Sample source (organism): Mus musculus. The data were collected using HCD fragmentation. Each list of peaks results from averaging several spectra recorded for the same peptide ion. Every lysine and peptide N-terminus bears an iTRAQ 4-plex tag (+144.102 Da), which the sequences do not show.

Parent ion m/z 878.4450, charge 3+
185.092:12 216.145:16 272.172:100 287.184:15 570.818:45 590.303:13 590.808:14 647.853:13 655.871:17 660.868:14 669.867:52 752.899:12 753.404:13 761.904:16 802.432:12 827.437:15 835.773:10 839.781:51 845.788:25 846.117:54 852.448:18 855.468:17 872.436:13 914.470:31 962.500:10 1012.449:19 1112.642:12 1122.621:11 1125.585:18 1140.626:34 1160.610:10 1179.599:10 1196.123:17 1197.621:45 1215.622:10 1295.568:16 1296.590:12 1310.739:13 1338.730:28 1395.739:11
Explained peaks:
185.092  int(PS)
216.145  b1
272.172  y2
287.184  b2
570.818  b10(2+)
660.868  b12-H2O(2+)
669.867  b12(2+)
752.899  b14-H2O(2+)
753.404  b14-NH3(2+)
761.904  b14(2+)
802.432  b15-H2O(2+)
827.437  y8-H3PO4
845.788  parent-H3PO4(3+)
846.117  parent-H3PO4(3+)+i
872.436  parent-H2O(3+)
914.470  y9-H3PO4
962.500  b18(2+)
1012.449  y9
1112.642  a10
1122.621  b10-H2O
1140.626  b10
1160.610  y23-H3PO4(2+)
1197.621  y12-H3PO4
1310.739  a12
1338.730  b12
1395.739  y14-H3PO4
Call: AAPPRPGTFTPTPSVSSQALSS[Phospho]PR (80%); else AAPPRPGTFTPTPSVSSQALS[Phospho]SPR (10%)
Localization is not certain.
Organism: Mus musculus